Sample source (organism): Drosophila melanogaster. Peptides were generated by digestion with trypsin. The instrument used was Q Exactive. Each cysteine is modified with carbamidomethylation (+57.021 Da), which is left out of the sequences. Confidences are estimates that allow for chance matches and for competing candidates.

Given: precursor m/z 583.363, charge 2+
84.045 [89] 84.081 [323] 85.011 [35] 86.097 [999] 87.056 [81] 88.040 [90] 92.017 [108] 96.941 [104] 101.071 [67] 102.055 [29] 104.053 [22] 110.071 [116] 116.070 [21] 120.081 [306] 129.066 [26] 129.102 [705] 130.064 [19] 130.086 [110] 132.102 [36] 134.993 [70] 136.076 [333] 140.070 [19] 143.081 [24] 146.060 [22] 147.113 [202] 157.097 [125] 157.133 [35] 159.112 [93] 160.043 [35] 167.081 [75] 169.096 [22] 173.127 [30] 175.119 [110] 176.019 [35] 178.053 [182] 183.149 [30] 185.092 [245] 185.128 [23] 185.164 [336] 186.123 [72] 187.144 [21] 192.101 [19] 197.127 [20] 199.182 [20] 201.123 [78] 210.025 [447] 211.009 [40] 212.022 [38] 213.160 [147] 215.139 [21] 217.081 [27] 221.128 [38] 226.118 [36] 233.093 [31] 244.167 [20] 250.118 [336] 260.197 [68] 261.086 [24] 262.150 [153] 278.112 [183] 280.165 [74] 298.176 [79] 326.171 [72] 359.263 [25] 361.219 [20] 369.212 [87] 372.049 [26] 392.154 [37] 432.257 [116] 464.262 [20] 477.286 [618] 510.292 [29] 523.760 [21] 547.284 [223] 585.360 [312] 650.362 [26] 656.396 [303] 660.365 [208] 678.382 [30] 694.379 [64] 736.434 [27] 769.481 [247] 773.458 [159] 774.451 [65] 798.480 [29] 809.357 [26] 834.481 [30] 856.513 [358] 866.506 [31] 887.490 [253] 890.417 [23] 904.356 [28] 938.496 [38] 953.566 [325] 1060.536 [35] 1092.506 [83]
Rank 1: VLPSIAPEVLK [0.99]
Modifications: none | Matched intensity: 49% | Bond coverage: 8 of 10 | Observed mass: 1164.711 Da
Peak identities: 147.113 y1, 260.197 y2, 359.263 y3, 585.360 y5, 656.396 y6, 769.481 y7, 856.513 y8, 953.566 y9, 477.286 y9²⁺, 213.160 b2, 129.102 y1-H2O, 130.086 y1-NH3, 185.164 a2, 280.165 internal LPS-H2O, 298.176 internal LPS, 326.171 internal PEV, 369.212 internal PSIA, 84.045 imm(E-H2O), 84.081 imm(K-NH3), 86.097 imm(L/I), 102.055 imm(E)